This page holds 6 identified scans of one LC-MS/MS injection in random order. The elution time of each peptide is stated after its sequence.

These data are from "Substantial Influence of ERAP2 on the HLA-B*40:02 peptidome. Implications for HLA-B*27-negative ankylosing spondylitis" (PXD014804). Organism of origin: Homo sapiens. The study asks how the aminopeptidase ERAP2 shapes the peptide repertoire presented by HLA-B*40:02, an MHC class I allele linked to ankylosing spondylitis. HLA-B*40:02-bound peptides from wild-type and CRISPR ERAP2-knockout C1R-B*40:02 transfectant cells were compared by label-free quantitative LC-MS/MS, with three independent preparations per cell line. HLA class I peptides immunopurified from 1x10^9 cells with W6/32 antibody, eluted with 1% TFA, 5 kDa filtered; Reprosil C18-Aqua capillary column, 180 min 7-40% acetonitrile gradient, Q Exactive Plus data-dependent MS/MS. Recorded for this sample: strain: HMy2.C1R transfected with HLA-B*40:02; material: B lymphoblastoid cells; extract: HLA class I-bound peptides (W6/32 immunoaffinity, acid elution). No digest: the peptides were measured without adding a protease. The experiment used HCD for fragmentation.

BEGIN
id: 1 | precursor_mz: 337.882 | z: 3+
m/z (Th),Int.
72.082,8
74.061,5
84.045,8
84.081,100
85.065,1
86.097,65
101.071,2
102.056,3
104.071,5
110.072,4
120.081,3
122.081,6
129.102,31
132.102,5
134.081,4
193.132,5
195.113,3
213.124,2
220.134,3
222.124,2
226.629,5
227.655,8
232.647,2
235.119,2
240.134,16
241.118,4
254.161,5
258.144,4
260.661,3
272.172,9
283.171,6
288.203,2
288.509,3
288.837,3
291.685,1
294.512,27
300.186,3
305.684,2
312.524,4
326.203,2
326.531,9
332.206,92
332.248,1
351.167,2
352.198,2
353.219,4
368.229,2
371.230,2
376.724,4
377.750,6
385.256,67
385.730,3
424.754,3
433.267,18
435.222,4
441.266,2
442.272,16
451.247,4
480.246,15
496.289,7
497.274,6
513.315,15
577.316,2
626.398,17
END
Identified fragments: 132.102 -> y1 | 288.203 -> y2 | 385.256 -> y3 | 193.132 -> y3 2+ | 513.315 -> y4 | 626.398 -> y5 | 377.750 -> y6 2+ | 442.272 -> y7 2+ | 258.144 -> b2 | 496.289 -> y4-NH3 | 433.267 -> y7-H2O 2+ | 240.134 -> b2-H2O | 241.118 -> b2-NH3 | 368.229 -> b3-H2O | 305.684 -> b5-NH3 2+ | 332.206 -> parent-NH3 3+ | 254.161 -> internal PR | 353.219 -> internal EKL-H2O | 371.230 -> internal EKL | 84.045 -> E-H2O immonium | 84.081 -> K-NH3 immonium | 86.097 -> L/I immonium | 101.071 -> Q immonium | 102.056 -> E immonium
Interpretation: KEKLQPRL
Match confidence: 0.99
Other possibilities: none
Elution time: 28.9 minutes

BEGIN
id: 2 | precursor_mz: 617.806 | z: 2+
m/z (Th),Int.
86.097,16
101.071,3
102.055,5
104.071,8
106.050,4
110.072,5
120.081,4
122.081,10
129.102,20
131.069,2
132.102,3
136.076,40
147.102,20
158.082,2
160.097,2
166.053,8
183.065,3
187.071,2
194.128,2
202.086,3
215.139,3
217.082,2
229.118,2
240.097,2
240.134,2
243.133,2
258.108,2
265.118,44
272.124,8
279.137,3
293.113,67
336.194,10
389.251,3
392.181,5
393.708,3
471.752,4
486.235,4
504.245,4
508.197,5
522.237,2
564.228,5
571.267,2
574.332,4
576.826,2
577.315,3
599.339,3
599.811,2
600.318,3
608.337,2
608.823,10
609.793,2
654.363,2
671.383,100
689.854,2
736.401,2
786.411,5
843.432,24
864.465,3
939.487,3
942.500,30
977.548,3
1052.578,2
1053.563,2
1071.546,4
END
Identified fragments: 132.102 -> y1 | 389.251 -> y3 | 574.332 -> y5 | 671.383 -> y6 | 336.194 -> y6 2+ | 786.411 -> y7 | 393.708 -> y7 2+ | 843.432 -> y8 | 942.500 -> y9 | 471.752 -> y9 2+ | 1071.546 -> y10 | 293.113 -> b2 | 392.181 -> b3 | 564.228 -> b5 | 215.139 -> y2-H2O | 654.363 -> y6-NH3 | 265.118 -> a2 | 229.118 -> internal EV | 272.124 -> internal VGD | 86.097 -> L/I immonium | 101.071 -> Q immonium | 102.055 -> E immonium | 136.076 -> Y immonium
Interpretation: YEVGDPGQRTL
Match confidence: 0.99
Other possibilities: none
Elution time: 50.7 minutes

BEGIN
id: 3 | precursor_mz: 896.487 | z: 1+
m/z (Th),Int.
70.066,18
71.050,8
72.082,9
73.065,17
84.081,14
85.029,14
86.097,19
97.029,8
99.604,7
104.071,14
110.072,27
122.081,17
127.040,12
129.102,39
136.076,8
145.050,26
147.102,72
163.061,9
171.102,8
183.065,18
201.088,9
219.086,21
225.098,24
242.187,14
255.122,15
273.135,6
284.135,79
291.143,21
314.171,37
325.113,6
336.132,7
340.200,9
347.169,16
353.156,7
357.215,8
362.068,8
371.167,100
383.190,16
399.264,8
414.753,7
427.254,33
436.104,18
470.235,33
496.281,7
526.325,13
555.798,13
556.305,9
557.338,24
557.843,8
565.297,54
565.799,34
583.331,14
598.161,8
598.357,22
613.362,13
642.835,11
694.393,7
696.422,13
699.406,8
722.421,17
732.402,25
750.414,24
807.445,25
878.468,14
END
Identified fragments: 284.135 -> y3 | 371.167 -> y4 | 470.235 -> y5 | 201.088 -> b2 | 314.171 -> b3 | 427.254 -> b4 | 526.325 -> b5 | 613.362 -> b6 | 750.414 -> b7 | 807.445 -> b8 | 353.156 -> y4-H2O | 732.402 -> b7-H2O | 722.421 -> a7 | 878.468 -> parent-H2O | 72.082 -> V immonium | 86.097 -> L/I immonium | 110.072 -> H immonium
Interpretation: AELLVSHGA
Match confidence: 0.99
Other possibilities: none
Elution time: 43.5 minutes

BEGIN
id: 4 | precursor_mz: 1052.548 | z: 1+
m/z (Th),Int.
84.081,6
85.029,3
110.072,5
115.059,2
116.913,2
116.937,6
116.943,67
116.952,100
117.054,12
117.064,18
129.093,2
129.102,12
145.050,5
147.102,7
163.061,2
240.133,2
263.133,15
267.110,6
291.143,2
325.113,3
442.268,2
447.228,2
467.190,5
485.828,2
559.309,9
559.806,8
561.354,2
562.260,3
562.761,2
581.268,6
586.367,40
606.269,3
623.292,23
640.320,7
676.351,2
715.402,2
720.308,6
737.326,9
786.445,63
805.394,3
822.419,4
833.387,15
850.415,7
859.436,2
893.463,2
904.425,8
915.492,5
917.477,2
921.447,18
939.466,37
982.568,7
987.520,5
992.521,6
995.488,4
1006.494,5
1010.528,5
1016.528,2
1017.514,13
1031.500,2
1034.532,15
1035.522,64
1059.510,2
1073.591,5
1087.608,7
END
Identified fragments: 586.367 -> y5 | 715.402 -> y6 | 786.445 -> y7 | 915.492 -> y8 | 267.110 -> b2 | 467.190 -> b4 | 623.292 -> b5 | 737.326 -> b6 | 850.415 -> b7 | 921.447 -> b8 | 606.269 -> b5-NH3 | 720.308 -> b6-NH3 | 833.387 -> b7-NH3 | 904.425 -> b8-NH3 | 822.419 -> a7 | 893.463 -> a8 | 1034.532 -> parent-H2O | 1035.522 -> parent-NH3 | 110.072 -> H immonium
Interpretation: HEAERNIAL
Match confidence: 0.99
Other possibilities: none
Elution time: 36.2 minutes

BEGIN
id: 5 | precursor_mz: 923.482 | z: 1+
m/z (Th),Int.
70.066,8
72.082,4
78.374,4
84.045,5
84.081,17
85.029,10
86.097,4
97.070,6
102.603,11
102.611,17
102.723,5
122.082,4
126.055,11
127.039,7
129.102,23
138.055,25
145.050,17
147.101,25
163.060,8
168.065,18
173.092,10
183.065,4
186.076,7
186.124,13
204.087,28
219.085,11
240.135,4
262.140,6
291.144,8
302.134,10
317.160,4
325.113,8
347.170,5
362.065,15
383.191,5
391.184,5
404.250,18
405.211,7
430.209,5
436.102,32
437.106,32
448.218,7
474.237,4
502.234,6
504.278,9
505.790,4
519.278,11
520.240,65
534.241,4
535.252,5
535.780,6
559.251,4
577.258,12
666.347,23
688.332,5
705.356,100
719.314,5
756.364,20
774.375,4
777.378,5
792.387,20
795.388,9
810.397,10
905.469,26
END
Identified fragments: 404.250 -> y4 | 519.278 -> y5 | 666.347 -> y6 | 795.388 -> y7 | 405.211 -> b3 | 520.240 -> b4 | 577.258 -> b5 | 705.356 -> b6 | 792.387 -> b7 | 777.378 -> y7-H2O | 502.234 -> b4-H2O | 559.251 -> b5-H2O | 688.332 -> b6-NH3 | 774.375 -> b7-H2O | 905.469 -> parent-H2O | 448.218 -> internal FDGK | 84.045 -> E-H2O immonium | 84.081 -> K-NH3 immonium | 86.097 -> L/I immonium
Interpretation: KEFDGKSL
Match confidence: 0.99
Other possibilities: none
Elution time: 35.3 minutes

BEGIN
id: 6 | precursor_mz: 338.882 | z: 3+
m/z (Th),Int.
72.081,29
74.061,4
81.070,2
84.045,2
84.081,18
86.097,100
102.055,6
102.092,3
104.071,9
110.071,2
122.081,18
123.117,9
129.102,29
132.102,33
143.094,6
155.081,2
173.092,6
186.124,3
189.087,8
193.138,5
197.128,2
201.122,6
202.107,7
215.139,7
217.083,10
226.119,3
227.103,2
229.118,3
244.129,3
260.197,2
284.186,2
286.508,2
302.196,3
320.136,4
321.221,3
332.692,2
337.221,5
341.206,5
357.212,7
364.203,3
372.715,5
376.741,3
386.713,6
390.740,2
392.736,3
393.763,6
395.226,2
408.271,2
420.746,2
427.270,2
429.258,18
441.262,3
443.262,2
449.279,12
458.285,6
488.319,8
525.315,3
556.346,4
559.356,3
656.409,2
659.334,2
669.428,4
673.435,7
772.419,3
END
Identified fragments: 132.102 -> y1 | 488.319 -> y4 | 673.435 -> y6 | 337.221 -> y6 2+ | 393.763 -> y7 2+ | 458.285 -> y8 2+ | 229.118 -> b2 | 392.736 -> b7 2+ | 656.409 -> y6-NH3 | 449.279 -> y8-H2O 2+ | 201.122 -> a2 | 186.124 -> internal GK | 72.081 -> V immonium | 74.061 -> T immonium | 84.045 -> E-H2O immonium | 84.081 -> K-NH3 immonium | 86.097 -> L/I immonium | 102.055 -> E immonium
Interpretation: VELGKTRVL
Match confidence: 0.99
Other possibilities: none
Elution time: 47.5 minutes